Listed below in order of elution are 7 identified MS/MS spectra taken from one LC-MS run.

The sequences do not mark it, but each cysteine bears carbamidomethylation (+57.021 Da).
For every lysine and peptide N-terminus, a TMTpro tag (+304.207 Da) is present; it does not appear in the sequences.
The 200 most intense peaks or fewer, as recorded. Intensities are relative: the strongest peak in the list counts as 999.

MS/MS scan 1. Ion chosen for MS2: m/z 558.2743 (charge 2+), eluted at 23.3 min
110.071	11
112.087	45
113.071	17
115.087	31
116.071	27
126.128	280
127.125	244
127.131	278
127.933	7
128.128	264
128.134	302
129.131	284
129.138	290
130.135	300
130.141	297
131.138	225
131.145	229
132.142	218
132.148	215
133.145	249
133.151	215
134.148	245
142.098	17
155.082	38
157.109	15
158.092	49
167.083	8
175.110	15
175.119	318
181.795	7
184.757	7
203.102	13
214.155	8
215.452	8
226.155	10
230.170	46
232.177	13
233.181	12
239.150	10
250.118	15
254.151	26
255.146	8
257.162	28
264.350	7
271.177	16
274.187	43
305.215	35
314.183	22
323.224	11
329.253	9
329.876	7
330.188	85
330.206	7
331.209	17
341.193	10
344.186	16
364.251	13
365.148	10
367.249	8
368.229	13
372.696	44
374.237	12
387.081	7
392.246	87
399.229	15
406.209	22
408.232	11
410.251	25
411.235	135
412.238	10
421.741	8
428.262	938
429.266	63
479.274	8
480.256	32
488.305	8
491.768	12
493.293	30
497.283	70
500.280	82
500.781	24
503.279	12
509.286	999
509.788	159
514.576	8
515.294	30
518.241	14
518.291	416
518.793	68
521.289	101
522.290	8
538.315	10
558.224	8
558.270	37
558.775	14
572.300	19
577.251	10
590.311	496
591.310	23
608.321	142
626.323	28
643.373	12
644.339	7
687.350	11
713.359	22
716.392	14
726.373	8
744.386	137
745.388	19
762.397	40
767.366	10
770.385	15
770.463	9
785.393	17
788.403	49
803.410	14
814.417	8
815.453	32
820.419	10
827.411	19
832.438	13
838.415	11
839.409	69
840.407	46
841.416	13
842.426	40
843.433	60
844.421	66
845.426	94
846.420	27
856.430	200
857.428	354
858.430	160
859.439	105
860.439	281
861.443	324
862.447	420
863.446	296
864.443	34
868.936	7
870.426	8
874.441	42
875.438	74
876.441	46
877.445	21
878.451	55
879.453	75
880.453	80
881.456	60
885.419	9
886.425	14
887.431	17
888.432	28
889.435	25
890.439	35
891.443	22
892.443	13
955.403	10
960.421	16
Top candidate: SES(ph)PGVR (99%)
PTMs: phosphorylation on S3 | Theoretical neutral mass: 1114.5344 Da | Measured neutral mass: 1114.534 Da | Residues whose order the peaks leave open: none
Ion assignments:
y1 175.119
y2 274.187
y3 331.209
y4 428.262
b1 392.246
b2 521.289
y1-18 157.109
y1-17 158.092
y2-17 257.162
y3-17 314.183
y4-18 410.251
y4-17 411.235
y5-98 497.283
y5-18 577.251
y6-98 626.323
b2-18 503.279
b3-98 590.311
b5-98 744.386
a1 364.251
a2 493.293
p-98^2 509.286
internal-PG 155.082
internal-PGV 254.151
immonium R-17 112.087
intact tag 305.215
tag reporter 126.128
tag reporter 127.125
tag reporter 127.131
tag reporter 128.128
tag reporter 128.134
tag reporter 129.131
tag reporter 129.138
tag reporter 130.135
tag reporter 130.141
tag reporter 131.138
tag reporter 131.145
tag reporter 132.142
tag reporter 132.148
tag reporter 133.145
tag reporter 133.151
tag reporter 134.148
y4-17+i 412.238
y4+i 429.266
p-98^2+i 509.788
b2+i 522.290
b3-98+i 591.310
b5-98+i 745.388

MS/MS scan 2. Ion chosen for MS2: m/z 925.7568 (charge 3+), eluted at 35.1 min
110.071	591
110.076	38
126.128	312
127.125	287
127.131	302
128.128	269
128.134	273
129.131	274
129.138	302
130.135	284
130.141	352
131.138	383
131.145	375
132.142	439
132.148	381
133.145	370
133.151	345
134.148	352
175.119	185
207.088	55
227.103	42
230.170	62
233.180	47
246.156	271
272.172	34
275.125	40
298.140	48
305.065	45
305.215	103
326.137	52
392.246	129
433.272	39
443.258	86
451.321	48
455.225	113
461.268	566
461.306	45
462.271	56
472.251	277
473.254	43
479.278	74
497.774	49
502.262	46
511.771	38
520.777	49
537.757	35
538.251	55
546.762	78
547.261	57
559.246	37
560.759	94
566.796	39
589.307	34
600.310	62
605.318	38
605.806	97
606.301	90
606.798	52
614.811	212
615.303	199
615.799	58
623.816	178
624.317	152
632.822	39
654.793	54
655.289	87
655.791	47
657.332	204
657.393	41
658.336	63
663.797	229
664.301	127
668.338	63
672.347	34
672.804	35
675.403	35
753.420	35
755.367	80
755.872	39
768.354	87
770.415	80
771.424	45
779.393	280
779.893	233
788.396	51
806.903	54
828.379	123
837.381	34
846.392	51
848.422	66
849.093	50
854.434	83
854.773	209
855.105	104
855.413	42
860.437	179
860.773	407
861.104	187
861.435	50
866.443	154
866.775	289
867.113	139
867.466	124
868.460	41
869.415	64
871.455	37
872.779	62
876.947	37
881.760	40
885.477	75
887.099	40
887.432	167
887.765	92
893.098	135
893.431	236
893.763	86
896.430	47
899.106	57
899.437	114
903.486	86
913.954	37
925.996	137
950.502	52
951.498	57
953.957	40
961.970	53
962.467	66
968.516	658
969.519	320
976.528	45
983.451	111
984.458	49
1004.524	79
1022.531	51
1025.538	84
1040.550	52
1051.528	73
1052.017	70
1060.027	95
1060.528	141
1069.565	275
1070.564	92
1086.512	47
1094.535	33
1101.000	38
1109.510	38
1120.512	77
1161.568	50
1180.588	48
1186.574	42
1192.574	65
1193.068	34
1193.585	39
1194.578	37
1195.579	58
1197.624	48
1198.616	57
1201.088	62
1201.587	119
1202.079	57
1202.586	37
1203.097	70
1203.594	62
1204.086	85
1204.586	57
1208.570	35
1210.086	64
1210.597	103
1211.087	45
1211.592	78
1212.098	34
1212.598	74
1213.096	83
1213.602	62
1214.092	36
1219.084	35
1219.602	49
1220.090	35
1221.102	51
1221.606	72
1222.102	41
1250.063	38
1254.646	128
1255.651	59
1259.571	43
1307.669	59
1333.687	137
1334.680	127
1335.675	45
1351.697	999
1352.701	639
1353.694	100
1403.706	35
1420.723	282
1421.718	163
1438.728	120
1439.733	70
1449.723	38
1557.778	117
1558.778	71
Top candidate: SS(ph)PVNNHHS(ph)PGQTPTLGQPEAR (99%)
PTMs: phosphorylation on S2 and phosphorylation on S9 | Theoretical neutral mass: 2774.2499 Da | Measured neutral mass: 2774.249 Da | Residues whose order the peaks leave open: P3-V4, H8-S9, P14-T15, P19-E20
Ion assignments:
y1 175.119
y2 246.156
y4 472.251
y5 600.310
y6 657.332
y7 770.415
y9 968.516
y10 1069.565
y11 1197.624
y12 1254.646
y13 1351.697
y15^2 828.379
b1 392.246
b2 559.246
b4 755.367
b5 869.415
b6 983.451
b7 1120.512
b7^2 560.759
y4-17 455.225
y8-17 854.434
y9-18 950.502
y9-17 951.498
y11-17 1180.588
y13-18 1333.687
y14-98 1420.723
y15-98 1557.778
y15-98^2 779.393
y18-98^2 961.970
y20-98^2 1060.027
b2-98 461.268
b4-98 657.393
b6-98 885.477
b7-98 1022.531
b7-98^2 511.771
b9-98^2 663.797
p-98^3 893.098
internal-PE 227.103
internal-HH 275.125
internal-PEA 298.140
internal-HS(ph) 305.065
immonium H 110.071
intact tag 305.215
tag reporter 126.128
tag reporter 127.125
tag reporter 127.131
tag reporter 128.128
tag reporter 128.134
tag reporter 129.131
tag reporter 129.138
tag reporter 130.135
tag reporter 130.141
tag reporter 131.138
tag reporter 131.145
tag reporter 132.142
tag reporter 132.148
tag reporter 133.145
tag reporter 133.151
tag reporter 134.148
b2-98+i 462.271
y4+i 473.254
y6+i 658.336
b9-98^2+i 664.301
y7+i 771.424
y15-98^2+i 779.893
p-98^3+i 893.431
p-98^3+2i 893.763
y18-98^2+i 962.467
y9+i 969.519
b6+i 984.458
y20-98^2+i 1060.528
y10+i 1070.564
y12+i 1255.651
y13-18+i 1334.680
y13-18+2i 1335.675
y13+i 1352.701
y13+2i 1353.694
y14-98+i 1421.718
y15-98+i 1558.778

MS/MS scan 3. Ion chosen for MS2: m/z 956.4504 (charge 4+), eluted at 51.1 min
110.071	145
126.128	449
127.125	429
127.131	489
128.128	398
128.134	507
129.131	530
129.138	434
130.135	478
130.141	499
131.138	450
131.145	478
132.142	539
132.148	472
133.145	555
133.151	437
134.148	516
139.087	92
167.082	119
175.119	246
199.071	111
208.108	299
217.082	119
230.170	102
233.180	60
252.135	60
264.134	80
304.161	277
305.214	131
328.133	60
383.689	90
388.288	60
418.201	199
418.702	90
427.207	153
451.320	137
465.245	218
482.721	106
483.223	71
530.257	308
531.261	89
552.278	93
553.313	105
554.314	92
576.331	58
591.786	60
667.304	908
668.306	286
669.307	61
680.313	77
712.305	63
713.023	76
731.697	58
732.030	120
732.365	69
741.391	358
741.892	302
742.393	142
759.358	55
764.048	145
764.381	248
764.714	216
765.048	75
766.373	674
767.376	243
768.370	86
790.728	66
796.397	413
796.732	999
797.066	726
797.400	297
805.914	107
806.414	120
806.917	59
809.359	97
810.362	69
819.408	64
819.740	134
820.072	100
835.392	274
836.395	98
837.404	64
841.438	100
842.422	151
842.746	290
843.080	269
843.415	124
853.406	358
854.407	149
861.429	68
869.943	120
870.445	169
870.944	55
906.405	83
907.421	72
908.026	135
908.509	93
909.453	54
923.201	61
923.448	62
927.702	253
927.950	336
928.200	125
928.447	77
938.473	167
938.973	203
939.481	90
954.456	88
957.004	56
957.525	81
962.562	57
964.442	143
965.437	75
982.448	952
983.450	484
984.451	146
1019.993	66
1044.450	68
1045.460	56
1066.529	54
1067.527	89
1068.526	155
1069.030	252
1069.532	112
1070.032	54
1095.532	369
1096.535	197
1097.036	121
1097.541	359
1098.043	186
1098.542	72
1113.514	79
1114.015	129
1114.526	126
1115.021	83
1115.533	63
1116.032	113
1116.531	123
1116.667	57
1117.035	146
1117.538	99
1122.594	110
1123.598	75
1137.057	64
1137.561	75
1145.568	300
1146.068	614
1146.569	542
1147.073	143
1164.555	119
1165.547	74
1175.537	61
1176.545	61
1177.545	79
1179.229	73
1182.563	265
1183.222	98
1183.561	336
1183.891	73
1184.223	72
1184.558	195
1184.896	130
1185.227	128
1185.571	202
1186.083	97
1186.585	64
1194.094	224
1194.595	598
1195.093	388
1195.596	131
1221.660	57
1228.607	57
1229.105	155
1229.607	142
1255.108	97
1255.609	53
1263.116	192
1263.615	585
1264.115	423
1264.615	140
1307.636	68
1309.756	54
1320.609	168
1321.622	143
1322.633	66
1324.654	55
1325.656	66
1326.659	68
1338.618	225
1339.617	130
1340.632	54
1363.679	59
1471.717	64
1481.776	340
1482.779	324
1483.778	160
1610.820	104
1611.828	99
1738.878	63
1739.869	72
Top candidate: CSDVSELSSS(ph)PPGPYHQEPYVCKPEER (85%); alternatively CSDVSELSS(ph)SPPGPYHQEPYVCKPEER (10%)
PTMs: phosphorylation on S10 | Theoretical neutral mass: 3821.7563 Da | Measured neutral mass: 3821.772 Da | Residues whose order the peaks leave open: S9-S10, P14-Y15, P19-Y20, P24-E25
Ion assignments (top candidate):
y1 175.119
y2 304.161
y4 530.257
y5 962.562
y6 1122.594
y7 1221.660
y9 1481.776
y9^2 741.391
y10 1610.820
y10^2 805.914
y11 1738.878
y11^2 869.943
y12^2 938.473
y14^2 1068.526
y15^3 731.697
y16^2 1145.568
y16^3 764.048
y17^2 1194.094
y17^3 796.397
b1 465.245
b2 552.278
b3 667.304
b4 766.373
b5 853.406
b6 982.448
b7 1095.532
b8 1182.563
y11-17^2 861.429
y16-17^2 1137.057
y18-98^2 1228.607
b5-18 835.392
b6-18 964.442
b8-18 1164.555
b10-98 1338.618
a6 954.456
internal-SE-18 199.071
internal-SE 217.082
internal-PPG 252.135
internal-PGPYHQ 680.313
immonium H 110.071
intact tag 305.214
tag reporter 126.128
tag reporter 127.125
tag reporter 127.131
tag reporter 128.128
tag reporter 128.134
tag reporter 129.131
tag reporter 129.138
tag reporter 130.135
tag reporter 130.141
tag reporter 131.138
tag reporter 131.145
tag reporter 132.142
tag reporter 132.148
tag reporter 133.145
tag reporter 133.151
tag reporter 134.148
y4+i 531.261
b3+i 668.306
b3+2i 669.307
y15^3+i 732.030
y15^3+2i 732.365
y9^2+i 741.892
y9^2+2i 742.393
y16^3+i 764.381
y16^3+2i 764.714
y16^3+3i 765.048
b4+i 767.376
y17^3+i 796.732
y17^3+2i 797.066
y17^3+3i 797.400
y10^2+i 806.414
y10^2+2i 806.917
b5-18+i 836.395
b5-18+2i 837.404
b5+i 854.407
y11^2+i 870.445
y11^2+2i 870.944
y12^2+i 938.973
y12^2+2i 939.481
b6-18+i 965.437
b6+i 983.450
b6+2i 984.451
y14^2+i 1069.030
y14^2+2i 1069.532
y14^2+3i 1070.032
b7+i 1096.535
y6+i 1123.598
y16-17^2+i 1137.561
y16^2+i 1146.068
y16^2+2i 1146.569
y16^2+3i 1147.073
b8+i 1183.561
b8+2i 1184.558
b8+3i 1185.571
y17^2+i 1194.595
y17^2+2i 1195.093
y17^2+3i 1195.596
y18-98^2+i 1229.105
y18-98^2+2i 1229.607
b10-98+i 1339.617
y9+i 1482.779
y9+2i 1483.778
y10+i 1611.828
y11+i 1739.869

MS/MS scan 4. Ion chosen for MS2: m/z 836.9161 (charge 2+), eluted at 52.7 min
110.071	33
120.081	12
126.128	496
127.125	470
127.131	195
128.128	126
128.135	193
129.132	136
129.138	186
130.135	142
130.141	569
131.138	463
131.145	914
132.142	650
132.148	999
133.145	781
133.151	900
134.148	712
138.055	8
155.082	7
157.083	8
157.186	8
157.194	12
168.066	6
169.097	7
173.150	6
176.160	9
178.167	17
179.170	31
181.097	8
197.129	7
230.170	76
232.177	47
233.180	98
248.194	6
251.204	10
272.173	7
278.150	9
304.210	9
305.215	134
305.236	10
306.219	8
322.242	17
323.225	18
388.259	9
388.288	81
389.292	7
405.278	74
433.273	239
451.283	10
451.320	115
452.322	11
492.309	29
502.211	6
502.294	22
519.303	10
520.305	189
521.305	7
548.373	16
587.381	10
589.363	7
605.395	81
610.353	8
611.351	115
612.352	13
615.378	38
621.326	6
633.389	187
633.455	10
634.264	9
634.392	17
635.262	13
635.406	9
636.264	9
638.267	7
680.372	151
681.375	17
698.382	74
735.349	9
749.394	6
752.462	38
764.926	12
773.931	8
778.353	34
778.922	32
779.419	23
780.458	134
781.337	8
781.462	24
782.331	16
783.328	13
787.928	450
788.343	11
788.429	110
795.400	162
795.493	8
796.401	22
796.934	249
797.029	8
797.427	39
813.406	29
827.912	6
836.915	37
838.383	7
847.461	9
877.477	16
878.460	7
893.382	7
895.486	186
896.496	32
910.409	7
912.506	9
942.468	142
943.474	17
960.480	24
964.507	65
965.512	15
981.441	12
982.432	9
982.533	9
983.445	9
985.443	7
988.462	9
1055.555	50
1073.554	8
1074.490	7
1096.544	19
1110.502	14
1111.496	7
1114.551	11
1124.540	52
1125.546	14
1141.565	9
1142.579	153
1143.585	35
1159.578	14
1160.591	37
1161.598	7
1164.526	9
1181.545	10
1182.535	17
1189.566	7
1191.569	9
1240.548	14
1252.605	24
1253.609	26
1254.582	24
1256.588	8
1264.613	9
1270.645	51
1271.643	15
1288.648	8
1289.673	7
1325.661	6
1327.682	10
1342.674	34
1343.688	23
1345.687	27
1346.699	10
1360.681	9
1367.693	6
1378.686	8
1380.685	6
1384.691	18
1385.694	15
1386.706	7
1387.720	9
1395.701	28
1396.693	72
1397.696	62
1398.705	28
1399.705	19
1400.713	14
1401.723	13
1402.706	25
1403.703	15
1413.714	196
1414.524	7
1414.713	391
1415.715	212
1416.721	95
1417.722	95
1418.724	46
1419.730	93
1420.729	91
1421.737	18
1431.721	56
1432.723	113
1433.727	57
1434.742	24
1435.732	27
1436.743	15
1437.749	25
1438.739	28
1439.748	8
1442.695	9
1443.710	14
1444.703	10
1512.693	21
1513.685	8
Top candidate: QSLFDS(ph)CK (99%)
PTMs: phosphorylation on S6 | Theoretical neutral mass: 1671.8189 Da | Measured neutral mass: 1671.818 Da | Residues whose order the peaks leave open: none
Ion assignments:
y1 451.320
y2 611.351
y3 778.353
y4 893.382
b1 433.273
b2 520.305
b3 633.389
b4 780.458
b5 895.486
y3-98 680.372
y4-98 795.400
y5-98 942.468
y6-98 1055.555
y7-98 1142.579
b2-18 502.294
b3-18 615.378
b5-18 877.477
b5-17 878.460
b6-98 964.507
b7-98 1124.540
a1 405.278
a2 492.309
a3 605.395
a4 752.462
p-98^2 787.928
p-18^2 827.912
p^2 836.915
immonium F 120.081
intact tag 305.215
tag reporter 126.128
tag reporter 127.125
tag reporter 127.131
tag reporter 128.128
tag reporter 128.135
tag reporter 129.132
tag reporter 129.138
tag reporter 130.135
tag reporter 130.141
tag reporter 131.138
tag reporter 131.145
tag reporter 132.142
tag reporter 132.148
tag reporter 133.145
tag reporter 133.151
tag reporter 134.148
intact tag+i 306.219
y1+i 452.322
b2+i 521.305
y2+i 612.352
b3+i 634.392
y3-98+i 681.375
b4+i 781.462
p-98^2+i 788.429
y4-98+i 796.401
b5+i 896.496
y5-98+i 943.474
b6-98+i 965.512
b7-98+i 1125.546
y7-98+i 1143.585

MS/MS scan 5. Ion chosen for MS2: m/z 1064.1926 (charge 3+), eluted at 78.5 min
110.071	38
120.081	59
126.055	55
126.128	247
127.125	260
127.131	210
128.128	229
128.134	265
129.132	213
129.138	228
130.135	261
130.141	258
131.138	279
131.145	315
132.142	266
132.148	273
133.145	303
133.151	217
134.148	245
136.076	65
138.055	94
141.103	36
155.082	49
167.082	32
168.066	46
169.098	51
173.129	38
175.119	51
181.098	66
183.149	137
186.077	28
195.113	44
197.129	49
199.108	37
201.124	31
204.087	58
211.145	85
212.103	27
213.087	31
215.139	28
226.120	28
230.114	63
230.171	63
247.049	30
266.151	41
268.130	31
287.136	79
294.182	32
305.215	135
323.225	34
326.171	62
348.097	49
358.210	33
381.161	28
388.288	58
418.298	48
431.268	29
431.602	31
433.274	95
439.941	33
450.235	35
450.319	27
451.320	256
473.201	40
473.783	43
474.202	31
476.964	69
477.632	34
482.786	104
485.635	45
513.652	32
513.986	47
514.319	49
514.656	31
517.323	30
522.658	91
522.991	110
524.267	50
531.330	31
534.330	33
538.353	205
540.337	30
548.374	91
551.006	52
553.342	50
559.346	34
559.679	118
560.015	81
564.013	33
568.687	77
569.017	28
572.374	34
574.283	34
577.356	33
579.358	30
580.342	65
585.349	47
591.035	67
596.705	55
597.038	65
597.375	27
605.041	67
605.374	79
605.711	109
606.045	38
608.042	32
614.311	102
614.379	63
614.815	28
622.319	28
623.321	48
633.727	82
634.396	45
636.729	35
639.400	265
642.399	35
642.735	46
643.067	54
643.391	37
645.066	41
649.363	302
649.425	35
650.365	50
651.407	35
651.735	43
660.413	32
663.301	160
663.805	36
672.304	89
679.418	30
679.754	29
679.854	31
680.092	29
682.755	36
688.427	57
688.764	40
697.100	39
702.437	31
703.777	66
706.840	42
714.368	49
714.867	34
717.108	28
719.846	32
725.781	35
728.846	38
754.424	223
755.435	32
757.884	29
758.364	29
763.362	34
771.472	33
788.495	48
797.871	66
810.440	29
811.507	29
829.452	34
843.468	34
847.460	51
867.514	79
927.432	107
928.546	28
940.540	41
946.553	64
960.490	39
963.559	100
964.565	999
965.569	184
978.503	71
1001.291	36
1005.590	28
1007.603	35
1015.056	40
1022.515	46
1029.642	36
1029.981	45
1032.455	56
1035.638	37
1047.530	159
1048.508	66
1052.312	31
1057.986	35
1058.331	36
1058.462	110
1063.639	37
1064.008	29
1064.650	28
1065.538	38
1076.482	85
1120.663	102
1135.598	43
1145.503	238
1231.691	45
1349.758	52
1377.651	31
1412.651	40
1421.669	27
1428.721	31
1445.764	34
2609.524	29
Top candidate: QFS(ph)PTMS(ph)PTLSSITQGVPLDTSK (98%)
PTMs: phosphorylation on S3 and phosphorylation on S7 | Theoretical neutral mass: 3189.5567 Da | Measured neutral mass: 3189.556 Da | Residues whose order the peaks leave open: S3-M6, S7-I13, T14-Q15, G16-V17
Ion assignments:
y1 451.320
y2 538.353
y3 639.400
y4 754.424
y5 867.514
y6 964.565
y6^2 482.786
y8 1120.663
y10 1349.758
b1 433.274
b2 580.342
b6 1076.482
y6-18 946.553
y6-18^2 473.783
y9-17 1231.691
y13-17^2 810.440
b3-98 649.363
b5-98 847.460
b5-18 927.432
b6-98 978.503
b6-18 1058.462
b7-98 1145.503
internal-LS-28 173.129
internal-PT-18 181.098
internal-PL-28 183.149
internal-VP 197.129
internal-PT 199.108
internal-LS 201.124
internal-PL 211.145
internal-TQ-18 212.103
internal-TL 215.139
internal-TQ 230.114
internal-TQG 287.136
internal-PLD 326.171
immonium F 120.081
intact tag 305.215
tag reporter 126.128
tag reporter 127.125
tag reporter 127.131
tag reporter 128.128
tag reporter 128.134
tag reporter 129.132
tag reporter 129.138
tag reporter 130.135
tag reporter 130.141
tag reporter 131.138
tag reporter 131.145
tag reporter 132.142
tag reporter 132.148
tag reporter 133.145
tag reporter 133.151
tag reporter 134.148
b3-98+i 650.365
y6+i 965.569

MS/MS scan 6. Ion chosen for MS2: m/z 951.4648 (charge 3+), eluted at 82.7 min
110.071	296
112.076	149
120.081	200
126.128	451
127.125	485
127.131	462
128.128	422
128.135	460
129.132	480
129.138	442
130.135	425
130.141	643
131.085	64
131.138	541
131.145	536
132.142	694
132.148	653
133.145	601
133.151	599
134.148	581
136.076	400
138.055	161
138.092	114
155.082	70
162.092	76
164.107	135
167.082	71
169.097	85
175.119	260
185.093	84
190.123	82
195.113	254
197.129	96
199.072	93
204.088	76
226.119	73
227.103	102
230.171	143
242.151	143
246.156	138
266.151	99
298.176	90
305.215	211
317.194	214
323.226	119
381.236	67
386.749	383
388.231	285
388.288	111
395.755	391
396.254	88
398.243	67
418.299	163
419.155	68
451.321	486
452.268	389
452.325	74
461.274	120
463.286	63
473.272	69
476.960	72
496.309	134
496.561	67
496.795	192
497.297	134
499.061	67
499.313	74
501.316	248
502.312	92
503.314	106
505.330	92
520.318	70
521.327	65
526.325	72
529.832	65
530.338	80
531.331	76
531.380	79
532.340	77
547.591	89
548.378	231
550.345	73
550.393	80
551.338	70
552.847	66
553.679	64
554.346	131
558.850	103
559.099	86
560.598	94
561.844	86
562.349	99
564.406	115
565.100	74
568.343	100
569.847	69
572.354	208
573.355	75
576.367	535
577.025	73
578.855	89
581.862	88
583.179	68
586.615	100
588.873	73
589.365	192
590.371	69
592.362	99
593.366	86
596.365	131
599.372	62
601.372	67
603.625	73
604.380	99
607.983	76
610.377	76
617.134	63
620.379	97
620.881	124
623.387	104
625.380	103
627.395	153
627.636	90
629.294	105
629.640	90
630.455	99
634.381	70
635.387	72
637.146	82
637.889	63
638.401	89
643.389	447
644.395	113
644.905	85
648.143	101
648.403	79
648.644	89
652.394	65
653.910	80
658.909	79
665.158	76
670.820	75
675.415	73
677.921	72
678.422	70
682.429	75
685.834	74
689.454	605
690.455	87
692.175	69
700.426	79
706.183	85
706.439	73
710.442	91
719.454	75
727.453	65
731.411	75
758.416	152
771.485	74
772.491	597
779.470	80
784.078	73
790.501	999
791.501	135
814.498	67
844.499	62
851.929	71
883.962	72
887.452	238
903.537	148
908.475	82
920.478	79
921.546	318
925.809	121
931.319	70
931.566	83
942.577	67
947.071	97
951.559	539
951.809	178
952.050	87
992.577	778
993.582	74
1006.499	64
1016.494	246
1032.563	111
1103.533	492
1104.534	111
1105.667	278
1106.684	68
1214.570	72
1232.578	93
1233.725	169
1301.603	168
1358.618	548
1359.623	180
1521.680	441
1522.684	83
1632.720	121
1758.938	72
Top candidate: LSAITMALQYGS(ph)ESEEDAALAAAR (99%)
PTMs: phosphorylation on S12 | Theoretical neutral mass: 2851.3635 Da | Measured neutral mass: 2851.373 Da | Residues whose order the peaks leave open: Y10-S12
Ion assignments:
y1 175.119
y2 246.156
y3 317.194
y4 388.231
y5 501.316
y6 572.354
y7 643.389
y8 758.416
y9 887.452
y10 1016.494
y11 1103.533
y12 1232.578
b1 418.299
b2 505.330
b3 576.367
b4 689.454
b5 790.501
b6 921.546
b7 992.577
b8 1105.667
b9 1233.725
y12-18 1214.570
y13-98 1301.603
y14-98 1358.618
y15-98 1521.680
b5-18 772.491
b6-18 903.537
a3 548.378
internal-LQ 242.151
immonium Y 136.076
intact tag 305.215
tag reporter 126.128
tag reporter 127.125
tag reporter 127.131
tag reporter 128.128
tag reporter 128.135
tag reporter 129.132
tag reporter 129.138
tag reporter 130.135
tag reporter 130.141
tag reporter 131.138
tag reporter 131.145
tag reporter 132.142
tag reporter 132.148
tag reporter 133.145
tag reporter 133.151
tag reporter 134.148
y6+i 573.355
y7+i 644.395
b4+i 690.455
b5+i 791.501
b7+i 993.582
y11+i 1104.534
y14-98+i 1359.623
y15-98+i 1522.684

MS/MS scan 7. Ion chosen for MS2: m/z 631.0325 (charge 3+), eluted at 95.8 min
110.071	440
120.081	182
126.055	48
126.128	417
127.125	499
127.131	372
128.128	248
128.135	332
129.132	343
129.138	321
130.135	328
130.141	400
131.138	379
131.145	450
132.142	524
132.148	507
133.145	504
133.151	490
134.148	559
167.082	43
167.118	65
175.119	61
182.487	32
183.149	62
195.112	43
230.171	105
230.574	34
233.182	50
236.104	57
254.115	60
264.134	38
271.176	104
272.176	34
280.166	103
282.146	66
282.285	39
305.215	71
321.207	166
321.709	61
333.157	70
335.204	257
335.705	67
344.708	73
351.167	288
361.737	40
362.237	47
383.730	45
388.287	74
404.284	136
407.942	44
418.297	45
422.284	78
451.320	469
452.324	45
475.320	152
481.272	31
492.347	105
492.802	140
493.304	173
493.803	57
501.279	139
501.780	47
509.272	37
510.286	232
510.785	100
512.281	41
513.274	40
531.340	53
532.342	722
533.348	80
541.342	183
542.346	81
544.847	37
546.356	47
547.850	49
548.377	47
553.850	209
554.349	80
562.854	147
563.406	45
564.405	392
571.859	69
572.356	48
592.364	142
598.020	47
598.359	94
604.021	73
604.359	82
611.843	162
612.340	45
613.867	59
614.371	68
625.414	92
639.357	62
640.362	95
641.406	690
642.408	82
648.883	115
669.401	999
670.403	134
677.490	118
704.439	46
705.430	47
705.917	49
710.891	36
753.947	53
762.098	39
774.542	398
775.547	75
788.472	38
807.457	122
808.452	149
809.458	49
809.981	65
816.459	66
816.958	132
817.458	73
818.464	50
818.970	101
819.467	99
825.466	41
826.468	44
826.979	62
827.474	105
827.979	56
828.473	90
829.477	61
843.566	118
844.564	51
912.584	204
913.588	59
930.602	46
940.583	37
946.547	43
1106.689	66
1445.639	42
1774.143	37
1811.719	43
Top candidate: GLGHPPSS(ph)PLLK (85%)
PTMs: phosphorylation on S8 | Theoretical neutral mass: 1890.0625 Da | Measured neutral mass: 1890.076 Da | Residues whose order the peaks leave open: P6-S8
Ion assignments:
y1 451.320
y2 564.405
y3 677.490
y4 774.542
y8^2 611.843
b1 362.237
b2 475.320
b3 532.342
b4 669.401
b4^2 335.204
b5^2 383.730
y5-98 843.566
y5-98^2 422.284
y6-98 930.602
y8-98^2 562.854
b8-98^2 510.286
a4 641.406
internal-PP-28 167.118
internal-PP 195.112
internal-PPS-18 264.134
internal-PPS 282.146
immonium H 110.071
intact tag 305.215
tag reporter 126.128
tag reporter 127.125
tag reporter 127.131
tag reporter 128.128
tag reporter 128.135
tag reporter 129.132
tag reporter 129.138
tag reporter 130.135
tag reporter 130.141
tag reporter 131.138
tag reporter 131.145
tag reporter 132.142
tag reporter 132.148
tag reporter 133.145
tag reporter 133.151
tag reporter 134.148
b4^2+i 335.705
y1+i 452.324
b8-98^2+i 510.785
b3+i 533.348
y8^2+i 612.340
a4+i 642.408
b4+i 670.403
y4+i 775.547
y5-98+i 844.564

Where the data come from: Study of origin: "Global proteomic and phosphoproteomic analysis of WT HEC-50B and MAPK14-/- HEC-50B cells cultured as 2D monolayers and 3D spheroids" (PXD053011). The biological source of the sample is Homo sapiens. Experimental condition: strain: HEC-50B; material: cells; time: 12 days culture; extract: phosphopeptides (Fe-NTA enrichment); mixed conditions: wild type and MAPK14 knockout, 2D monolayer and 3D spheroid; fraction: 3. Proteins were cut into peptides with trypsin. Measured on Orbitrap Exploris 480 (HCD).